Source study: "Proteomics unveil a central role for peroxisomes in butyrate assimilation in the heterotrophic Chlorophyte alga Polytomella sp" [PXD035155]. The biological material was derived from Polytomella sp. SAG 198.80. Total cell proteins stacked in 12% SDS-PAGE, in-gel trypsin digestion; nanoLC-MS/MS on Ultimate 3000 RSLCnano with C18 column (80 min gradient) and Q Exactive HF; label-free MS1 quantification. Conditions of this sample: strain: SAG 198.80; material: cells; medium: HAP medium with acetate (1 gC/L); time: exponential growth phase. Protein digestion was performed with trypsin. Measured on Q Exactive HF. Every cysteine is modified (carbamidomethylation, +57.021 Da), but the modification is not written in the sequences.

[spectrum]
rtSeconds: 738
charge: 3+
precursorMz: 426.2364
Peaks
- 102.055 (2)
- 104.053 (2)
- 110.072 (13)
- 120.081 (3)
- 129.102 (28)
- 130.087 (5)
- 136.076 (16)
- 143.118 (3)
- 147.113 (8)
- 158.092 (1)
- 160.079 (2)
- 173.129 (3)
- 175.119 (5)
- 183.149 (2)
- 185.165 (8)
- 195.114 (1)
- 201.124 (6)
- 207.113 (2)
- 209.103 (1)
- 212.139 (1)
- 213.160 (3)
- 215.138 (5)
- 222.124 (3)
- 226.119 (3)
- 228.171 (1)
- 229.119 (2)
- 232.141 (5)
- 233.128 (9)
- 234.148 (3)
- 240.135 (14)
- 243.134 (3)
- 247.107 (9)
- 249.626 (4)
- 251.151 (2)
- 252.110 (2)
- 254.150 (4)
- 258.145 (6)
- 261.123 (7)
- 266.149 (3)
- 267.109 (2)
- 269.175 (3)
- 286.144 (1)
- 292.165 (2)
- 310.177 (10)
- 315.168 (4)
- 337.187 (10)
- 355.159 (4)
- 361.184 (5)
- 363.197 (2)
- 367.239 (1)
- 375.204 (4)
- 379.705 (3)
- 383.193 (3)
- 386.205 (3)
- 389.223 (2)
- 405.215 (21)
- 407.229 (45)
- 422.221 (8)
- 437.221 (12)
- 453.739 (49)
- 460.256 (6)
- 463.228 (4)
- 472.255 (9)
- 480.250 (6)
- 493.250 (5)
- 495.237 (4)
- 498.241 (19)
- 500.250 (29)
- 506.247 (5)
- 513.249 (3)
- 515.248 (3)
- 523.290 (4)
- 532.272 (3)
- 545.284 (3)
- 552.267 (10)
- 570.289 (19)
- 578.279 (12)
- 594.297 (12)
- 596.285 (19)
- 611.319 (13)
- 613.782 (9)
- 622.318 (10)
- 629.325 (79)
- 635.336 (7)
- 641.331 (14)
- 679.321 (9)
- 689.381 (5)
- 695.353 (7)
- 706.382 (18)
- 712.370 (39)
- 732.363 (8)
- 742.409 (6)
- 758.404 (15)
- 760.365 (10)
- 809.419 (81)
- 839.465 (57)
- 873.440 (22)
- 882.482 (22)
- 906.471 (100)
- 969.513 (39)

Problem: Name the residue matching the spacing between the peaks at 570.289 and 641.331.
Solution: The gap equals 71.042 and corresponds to alanine (A), which has a residue mass of 71.037.

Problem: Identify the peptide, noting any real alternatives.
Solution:
  IEKPPAAYPYK, 0.99

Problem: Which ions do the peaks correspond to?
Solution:
  102.06 imm. E
  129.10 y1-H2O
  130.09 y1-NH3
  136.08 imm. Y
  147.11 y1
  215.14 a2
  240.14 PAA internal
  243.13 b2
  266.15 PPA internal
  292.17 y2-H2O
  310.18 y2
  337.19 PPAA internal
  405.22 y7++
  407.23 y3
  453.74 y8++
  500.25 PPAAY internal
  570.29 y4
  641.33 y5
  712.37 y6
  809.42 y7
  906.47 y8

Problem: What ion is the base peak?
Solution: m/z 906.471 is assigned as y8, that is, the last 8 residues (PPAAYPYK), charge 1+.

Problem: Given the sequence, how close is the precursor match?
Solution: The error is +0.8 ppm, given a calculated m/z of 426.2361.

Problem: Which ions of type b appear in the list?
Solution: b2.

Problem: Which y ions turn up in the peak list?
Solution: y1, y2, y3, y4, y5, y6, y7 and y8.